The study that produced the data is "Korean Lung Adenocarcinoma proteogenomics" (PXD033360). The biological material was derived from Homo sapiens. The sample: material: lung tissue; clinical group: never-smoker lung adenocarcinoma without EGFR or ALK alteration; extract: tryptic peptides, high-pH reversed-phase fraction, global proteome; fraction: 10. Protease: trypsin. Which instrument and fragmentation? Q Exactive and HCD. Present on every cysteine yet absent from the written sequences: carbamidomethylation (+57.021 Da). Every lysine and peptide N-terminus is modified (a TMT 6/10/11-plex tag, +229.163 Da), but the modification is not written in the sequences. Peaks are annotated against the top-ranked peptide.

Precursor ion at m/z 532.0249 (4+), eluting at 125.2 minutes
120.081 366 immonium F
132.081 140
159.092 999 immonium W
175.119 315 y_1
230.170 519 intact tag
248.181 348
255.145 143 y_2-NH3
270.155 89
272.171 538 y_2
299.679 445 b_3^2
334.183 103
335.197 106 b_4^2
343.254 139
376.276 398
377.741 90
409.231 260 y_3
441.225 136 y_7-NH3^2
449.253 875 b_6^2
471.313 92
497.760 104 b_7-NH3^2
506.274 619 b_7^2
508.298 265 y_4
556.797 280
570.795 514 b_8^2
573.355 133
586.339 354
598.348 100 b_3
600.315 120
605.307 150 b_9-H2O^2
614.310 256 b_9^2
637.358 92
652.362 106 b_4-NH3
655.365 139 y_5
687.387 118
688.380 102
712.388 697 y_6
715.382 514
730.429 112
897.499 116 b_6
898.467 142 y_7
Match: RPDALDNESWGFVHPR
Assignment confidence: 0.99
Elemental formula: C92[13C]4H142N27[15N]O27; Calculated mass: 2124.0704 Da; Intensity explained: 71%; Cleavages seen: 12 of 15; Protein: Reticulophagy regulator 3 (RETREG3, Q86VR2); Protein's organism: Homo sapiens